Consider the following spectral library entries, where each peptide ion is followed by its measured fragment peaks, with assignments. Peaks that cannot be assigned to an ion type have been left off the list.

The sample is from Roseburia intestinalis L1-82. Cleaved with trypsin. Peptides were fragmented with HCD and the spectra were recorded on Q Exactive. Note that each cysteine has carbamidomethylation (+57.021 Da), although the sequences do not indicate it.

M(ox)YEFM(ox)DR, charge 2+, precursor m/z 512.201
```
84.0449=17 <E-H2O immonium>
102.0553=25 <E immonium>
120.0809=71 <F immonium>
136.0757=64 <Y immonium>
175.1189=100 <y(1)+>
247.1073=18 <b(2)-CH4SO+>
283.1108=83 <a(2)+>
290.1456=19 <y(2)+>
311.1059=21 <b(2)+>
373.1819=13 <y(3)-CH4SO+>
376.1497=18 <b(3)-CH4SO+>
437.1810=19 <y(3)+>
440.1477=14 <b(3)+>
480.2002=45 <p-CH4SO++>
520.2510=35 <y(4)-CH4SO+>
584.2491=46 <y(4)+>
649.2929=58 <y(5)-CH4SO+>
713.2914=40 <y(5)+>
812.3541=20 <y(6)-CH4SO+>
876.3538=14 <y(6)+>
```
Conf.: 0.99

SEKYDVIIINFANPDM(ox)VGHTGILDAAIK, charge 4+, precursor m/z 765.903
```
213.0868=6 <internal-PD>
219.1126=6 <internal-FA>
227.1752=12 <internal-II>
228.1341=20 <internal-IN>
234.1235=20 <internal-NF-CO>
260.1966=18 <y(2)+>
262.1184=20 <internal-NF>
331.2336=10 <y(3)+>
333.1554=18 <internal-NFA>
341.2181=9 <internal-IIN>
345.1767=5 <b(3)+>
360.1220=14 <internal-PDM(ox)>
375.2026=8 <internal-INF>
378.1655=9 <internal-YDV>
402.2707=28 <y(4)+>
418.2142=5 <b(7)++>
447.1986=5 <internal-NFAN>
474.7557=10 <b(8)++>
491.2514=7 <internal-YDVI>
506.2612=8 <internal-KYDV>
508.2396=5 <b(4)+>
517.2992=10 <y(5)+>
623.2668=13 <b(5)+>
630.3830=8 <y(6)+>
661.8527=7 <b(11)++>
671.3619=6 <y(13)++>
694.3442=7 <a(6)+>
722.3349=43 <b(6)+>
728.8770=5 <y(14)++>
745.4039=22 <y(15)-CH4SO++>
768.3981=7 <y(15)-H2O++>
777.4029=60 <y(15)++>
800.4869=12 <y(8)+>
802.4268=8 <y(16)-CH4SO++>
807.4255=9 <a(7)+>
817.4088=6 <b(7)-H2O+>
825.9152=8 <y(16)-NH3++>
834.4245=24 <y(16)++>
835.4197=100 <b(7)+>
837.9432=9 <y(17)-CH4SO++>
861.4335=6 <y(17)-NH3++>
869.9425=22 <y(17)++>
901.5346=13 <y(9)+>
920.5098=6 <a(8)+>
943.4777=12 <y(18)++>
948.5037=63 <b(8)+>
991.9895=5 <y(19)-NH3++>
1000.4982=13 <y(19)++>
1038.5953=9 <y(10)+>
1061.5885=9 <b(9)+>
1095.6158=24 <y(11)+>
1175.6293=10 <b(10)+>
1194.6851=8 <y(12)+>
1489.8042=6 <y(15)-CH4SO+>
1553.7992=9 <y(15)+>
```
Conf.: 0.99

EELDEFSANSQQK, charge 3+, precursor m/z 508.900
```
120.0809=100 <F immonium>
129.1023=26 <y(1)-H2O+>
130.0863=8 <y(1)-NH3+>
131.0815=11 <internal-SA-CO>
147.1127=12 <y(1)+>
159.0761=5 <internal-SA>
186.0869=4 <internal-AN>
201.1231=5 <internal-LD-CO>
216.0978=6 <internal-SQ>
217.0817=6 <internal-DE-CO>
229.1181=13 <internal-LD>
231.0973=7 <a(2)+>
241.0816=12 <b(2)-H2O+>
245.0766=22 <internal-DE>
249.1231=3 <internal-EF-CO>
257.1601=5 <y(2)-H2O+>
258.1448=10 <y(2)-NH3+>
259.0926=10 <b(2)+>
275.1713=8 <y(2)+>
277.1181=3 <internal-EF>
330.1404=4 <internal-NSQ>
340.1503=3 <internal-ELD-H2O>
354.1654=6 <b(3)-H2O+>
358.1605=8 <internal-ELD>
385.2197=5 <y(3)-H2O+>
386.2029=4 <y(3)-NH3+>
392.1445=4 <internal-DEF>
469.1929=10 <b(4)-H2O+>
487.2025=3 <b(4)+>
490.2618=14 <y(4)+>
587.2790=6 <y(5)-NH3+>
604.3049=20 <y(5)+>
616.2426=4 <b(5)+>
658.3112=5 <y(6)-NH3+>
675.3424=14 <y(6)+>
745.3469=5 <y(7)-NH3+>
762.3735=11 <y(7)+>
```
Conf.: 0.99

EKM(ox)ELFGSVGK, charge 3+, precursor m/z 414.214
```
86.0969=59 <L/I immonium>
102.0552=10 <a(1)+>
104.0531=2 <M immonium>
117.0660=2 <internal-GS-CO>
120.0809=100 <F immonium>
129.1022=23 <y(1)-H2O+>
130.0862=7 <y(1)-NH3+>
145.0605=2 <internal-GS>
147.1126=10 <y(1)+>
177.1019=3 <internal-FG-CO>
186.1235=9 <y(2)-H2O+>
187.1075=4 <y(2)-NH3+>
204.1340=40 <y(2)+>
205.0967=4 <internal-FG>
240.1338=7 <b(2)-H2O+>
258.6097=3 <b(4)-H2O++>
274.1186=3 <internal-FGS-H2O>
277.0851=5 <internal-M(ox)E>
292.1290=4 <internal-FGS>
297.6657=3 <y(6)++>
301.1520=4 <internal-GSVG>
303.2020=11 <y(3)+>
387.1680=2 <b(3)-H2O+>
390.1689=4 <internal-M(ox)EL>
390.2340=8 <y(4)+>
429.2453=3 <y(5)-H2O+>
447.2556=34 <y(5)+>
516.2117=16 <b(4)-H2O+>
534.2221=4 <b(4)+>
576.3135=2 <y(6)-H2O+>
594.3239=17 <y(6)+>
629.2960=7 <b(5)-H2O+>
```
Conf.: 0.99

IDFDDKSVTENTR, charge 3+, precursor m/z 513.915
```
120.0808=63 <F immonium>
175.1188=17 <y(1)+>
201.1231=49 <a(2)+>
229.1181=40 <b(2)+>
235.1075=49 <internal-DF-CO>
244.1288=28 <internal-DK>
263.1024=26 <internal-DF>
359.1569=8 <b(6)-NH3++>
378.1285=16 <internal-DFD>
390.2090=22 <y(3)+>
467.7510=15 <y(8)++>
519.2523=22 <y(4)+>
525.2642=23 <y(9)++>
582.7775=17 <y(10)++>
620.2990=71 <y(5)+>
656.3117=33 <y(11)++>
713.8231=46 <y(12)++>
719.3669=34 <y(6)+>
806.3992=100 <y(7)+>
934.4935=13 <y(8)+>
1049.5232=10 <y(9)+>
```
Conf.: 0.99